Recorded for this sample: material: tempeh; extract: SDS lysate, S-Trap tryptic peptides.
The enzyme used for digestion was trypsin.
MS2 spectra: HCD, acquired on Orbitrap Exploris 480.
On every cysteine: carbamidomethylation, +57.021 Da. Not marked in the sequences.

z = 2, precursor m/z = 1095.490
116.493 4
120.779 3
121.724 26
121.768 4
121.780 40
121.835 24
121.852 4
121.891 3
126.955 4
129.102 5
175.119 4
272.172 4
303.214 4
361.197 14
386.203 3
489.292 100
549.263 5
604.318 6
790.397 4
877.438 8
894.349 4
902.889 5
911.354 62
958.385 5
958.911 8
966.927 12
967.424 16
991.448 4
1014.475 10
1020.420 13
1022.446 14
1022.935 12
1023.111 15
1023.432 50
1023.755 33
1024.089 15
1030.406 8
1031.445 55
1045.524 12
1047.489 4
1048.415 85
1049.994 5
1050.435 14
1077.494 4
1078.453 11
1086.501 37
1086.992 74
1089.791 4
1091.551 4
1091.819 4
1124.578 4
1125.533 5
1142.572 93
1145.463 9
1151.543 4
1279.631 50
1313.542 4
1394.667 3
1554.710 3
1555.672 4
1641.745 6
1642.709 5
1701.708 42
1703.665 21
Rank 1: KEQYSCDHPPASWDWRK
Chance of being right: 99%
Mods: only the fixed ones | Intensity explained: 68% | Backbone bonds with an ion: 15 of 16 | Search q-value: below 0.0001 | Neutral mass: 2188.965 Da | Stretches of unproven order: P10-A11
Annotation: 129.102 [y1-18], 303.214 [y2], 386.203 [b3], 489.292 [y3], 549.263 [b4], 604.318 [y4], 790.397 [y5], 877.438 [y6], 902.889 [y14^2], 911.354 [b7], 966.927 [y15^2], 967.424 [y15^2 M+1], 1020.420 [a8], 1022.446 [b16^2], 1022.935 [y16-17^2], 1030.406 [b8-18], 1031.445 [y16^2], 1045.524 [y8], 1048.415 [b8], 1086.501 [p-18^2], 1086.992 [p-17^2], 1124.578 [y9-18], 1125.533 [y9-17], 1142.572 [y9], 1145.463 [b9], 1279.631 [y10], 1313.542 [b11], 1394.667 [y11], 1554.710 [y12], 1641.745 [y13], 1701.708 [b14]